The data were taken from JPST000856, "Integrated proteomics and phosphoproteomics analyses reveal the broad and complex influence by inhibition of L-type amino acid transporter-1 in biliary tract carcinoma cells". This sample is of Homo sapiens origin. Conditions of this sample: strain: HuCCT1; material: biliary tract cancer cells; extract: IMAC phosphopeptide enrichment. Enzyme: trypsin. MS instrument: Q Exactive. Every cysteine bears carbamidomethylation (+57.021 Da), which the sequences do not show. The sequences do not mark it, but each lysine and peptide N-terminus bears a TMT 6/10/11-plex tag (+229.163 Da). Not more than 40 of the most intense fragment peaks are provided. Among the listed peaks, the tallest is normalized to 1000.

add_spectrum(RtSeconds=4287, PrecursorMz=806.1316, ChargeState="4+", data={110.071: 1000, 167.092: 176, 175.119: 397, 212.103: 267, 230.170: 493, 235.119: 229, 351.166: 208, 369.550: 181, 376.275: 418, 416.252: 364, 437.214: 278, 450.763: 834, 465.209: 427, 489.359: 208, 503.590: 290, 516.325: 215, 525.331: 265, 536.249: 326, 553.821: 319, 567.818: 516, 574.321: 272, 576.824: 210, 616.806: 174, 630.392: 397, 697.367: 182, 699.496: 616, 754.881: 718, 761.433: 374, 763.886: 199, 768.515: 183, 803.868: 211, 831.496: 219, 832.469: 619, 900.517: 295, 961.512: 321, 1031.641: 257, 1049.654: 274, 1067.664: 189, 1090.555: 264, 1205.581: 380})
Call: EKDS[Phospho]PHMQDPNQADEEAMTQIIR
Conf.: 99%
Modified residues: phosphorylation on S4 | Elemental formula: C125[13C]8H216N35[15N]2O49PS2 | Calculated mass: 3220.4936 Da | Intensity explained: 62% | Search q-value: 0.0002 | From protein: Nuclear transcription factor Y subunit alpha (NFYA, P23511) | Residues: 323-345 | Neutral mass: 3220.497 Da
Annotation:
- immonium H, 110.071
- y1, 175.119
- internal PN, 212.103
- cleaved tag, 230.170
- internal PH, 235.119
- b3++, 416.252
- b4-H3PO4++, 450.763
- b9+++, 536.249
- b6-H3PO4++, 567.818
- b6++, 616.806
- y5, 630.392
- b8-H3PO4++, 697.367
- b9-H3PO4++, 754.881
- y6, 761.433
- b9++, 803.868
- b3, 831.496
- y7, 832.469
- b4-H3PO4, 900.517
- y8, 961.512
- y9, 1090.555
- y10, 1205.581